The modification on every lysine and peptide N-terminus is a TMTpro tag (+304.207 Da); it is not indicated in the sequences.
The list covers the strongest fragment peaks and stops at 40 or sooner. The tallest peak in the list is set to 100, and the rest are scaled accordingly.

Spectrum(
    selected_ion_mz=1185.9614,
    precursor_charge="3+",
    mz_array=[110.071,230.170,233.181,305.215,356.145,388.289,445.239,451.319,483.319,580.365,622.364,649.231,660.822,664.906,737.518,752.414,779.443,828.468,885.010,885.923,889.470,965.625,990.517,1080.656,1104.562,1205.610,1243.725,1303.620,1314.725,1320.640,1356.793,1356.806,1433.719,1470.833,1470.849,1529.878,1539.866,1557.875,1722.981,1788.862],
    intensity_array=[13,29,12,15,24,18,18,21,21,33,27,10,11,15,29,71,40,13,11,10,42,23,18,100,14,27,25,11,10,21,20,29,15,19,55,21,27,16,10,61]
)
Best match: KLDDYLNSPLPEEIDTNTHGDEK [firm]
Calculated monoisotopic mass: 3554.8562 Da
Precursor error: +1.7 ppm
Share of listed intensity explained: 83%
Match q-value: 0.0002
Source protein: Chloride intracellular channel protein 5 (Clic5, Q8BXK9)
Neutral mass: 3554.862 Da
Peak assignments: 110.071 immonium H, 305.215 cleaved tag, 356.145 int(PEE), 445.239 y_5²⁺, 451.319 y_1, 483.319 b_3²⁺, 580.365 y_2, 622.364 b_5²⁺, 660.822 y_9²⁺, 737.518 b_1, 752.414 y_4, 779.443 b_8²⁺, 885.923 y_13-H2O²⁺, 889.470 y_5, 965.625 b_3, 990.517 y_6, 1080.656 b_4, 1104.562 y_7, 1205.610 y_8, 1243.725 b_5, 1303.620 y_9-NH3, 1320.640 y_9, 1356.806 b_6, 1433.719 y_10, 1470.849 b_7, 1529.878 a_8, 1539.866 b_8-H2O, 1557.875 b_8, 1788.862 y_13

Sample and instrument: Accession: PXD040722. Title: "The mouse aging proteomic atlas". The sample comes from Mus musculus. Recorded for this sample: strain: C57BL/6J; genotype: wild type; mixed in run: ages 6, 15, 24 and 30 months. Proteins were cut into peptides with trypsin. Which instrument? Orbitrap Fusion Lumos.